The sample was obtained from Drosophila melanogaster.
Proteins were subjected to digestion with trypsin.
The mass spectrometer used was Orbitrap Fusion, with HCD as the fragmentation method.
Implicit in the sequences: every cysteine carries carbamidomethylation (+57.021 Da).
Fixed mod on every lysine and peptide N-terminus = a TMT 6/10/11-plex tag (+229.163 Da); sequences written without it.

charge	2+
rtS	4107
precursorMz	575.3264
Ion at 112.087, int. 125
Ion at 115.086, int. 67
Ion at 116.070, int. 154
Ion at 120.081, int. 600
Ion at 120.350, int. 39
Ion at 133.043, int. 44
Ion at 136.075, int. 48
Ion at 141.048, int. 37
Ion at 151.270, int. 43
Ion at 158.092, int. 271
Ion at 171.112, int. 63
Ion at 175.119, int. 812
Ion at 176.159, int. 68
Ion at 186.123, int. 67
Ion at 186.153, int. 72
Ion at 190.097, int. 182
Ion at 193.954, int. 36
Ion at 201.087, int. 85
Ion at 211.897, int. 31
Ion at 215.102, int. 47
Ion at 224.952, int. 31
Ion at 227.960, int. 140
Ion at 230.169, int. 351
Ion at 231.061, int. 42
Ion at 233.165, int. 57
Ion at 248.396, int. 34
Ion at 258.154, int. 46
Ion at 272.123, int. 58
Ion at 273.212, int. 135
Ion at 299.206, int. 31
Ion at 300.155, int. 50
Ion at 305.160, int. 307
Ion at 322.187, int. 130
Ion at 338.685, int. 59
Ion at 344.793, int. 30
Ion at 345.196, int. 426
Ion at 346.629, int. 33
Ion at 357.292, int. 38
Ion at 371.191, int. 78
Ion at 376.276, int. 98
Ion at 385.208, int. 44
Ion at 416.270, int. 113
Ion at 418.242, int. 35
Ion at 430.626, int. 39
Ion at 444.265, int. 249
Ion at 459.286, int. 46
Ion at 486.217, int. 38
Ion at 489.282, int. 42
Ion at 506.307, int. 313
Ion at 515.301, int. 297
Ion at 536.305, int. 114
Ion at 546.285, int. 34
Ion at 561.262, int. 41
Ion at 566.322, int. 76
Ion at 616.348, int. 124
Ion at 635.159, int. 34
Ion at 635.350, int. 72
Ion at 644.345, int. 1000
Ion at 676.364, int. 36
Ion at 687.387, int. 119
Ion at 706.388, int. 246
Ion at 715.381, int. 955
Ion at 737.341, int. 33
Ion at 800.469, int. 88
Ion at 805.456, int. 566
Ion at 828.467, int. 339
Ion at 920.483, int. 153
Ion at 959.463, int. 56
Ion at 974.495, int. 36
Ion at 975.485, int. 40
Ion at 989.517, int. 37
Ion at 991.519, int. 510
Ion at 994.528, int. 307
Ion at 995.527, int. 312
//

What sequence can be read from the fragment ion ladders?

Given a precursor m/z of 575.3264 and a charge of 2+, the neutral mass equals 1148.638 Da.

y series read C-terminus first; origin at water plus a proton (19.018):
y1 175.119: +156.101 = R
y2 322.187: +147.068 = F
y4 506.307: +184.120 = a gap that fits A + L/I (order open)
y5 635.350: +129.043 = E
y6 706.388: +71.038 = A
y7 805.456: +99.068 = V
What remains between the final y ion and the whole peptide (MH+)? 344.19 = D with the terminal +229.16

The b series is read from the N-terminus and starts from a proton (1.007):
b1 345.196: +344.189 = D with the terminal +229.16
b2 444.265: +99.069 = V
b3 515.301: +71.036 = A
b4 644.345: +129.044 = E
b5 715.381: +71.036 = A
b6 828.467: +113.086 = L/I
Taking water and the last b ion from MH+ leaves 303.17 = a gap that fits F + R (order open)

With a calculated mass of 1148.639 Da, DVAEALFR is the matched peptide. The mass differences alone cannot distinguish L from I.

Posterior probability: 99%
Marked peaks: immonium R-NH3 112.087 | immonium F 120.081 | y1-NH3 158.092 | int. VA 171.112 | y1 175.119 | int. AE 201.087 | intact tag 230.169 | int. AEA 272.123 | int. VAE 300.155 | y2-NH3 305.160 | y2 322.187 | b1 345.196 | int. VAEA 371.191 | int. AEAL 385.208 | a2 416.270 | y3-NH3 418.242 | b2 444.265 | y4-NH3 489.282 | y4 506.307 | b3 515.301 | precursor-H2O++ 566.322 | a4 616.348 | y5 635.350 | b4 644.345 | a5 687.387 | y6 706.388 | b5 715.381 | a6 800.469 | y7 805.456 | b6 828.467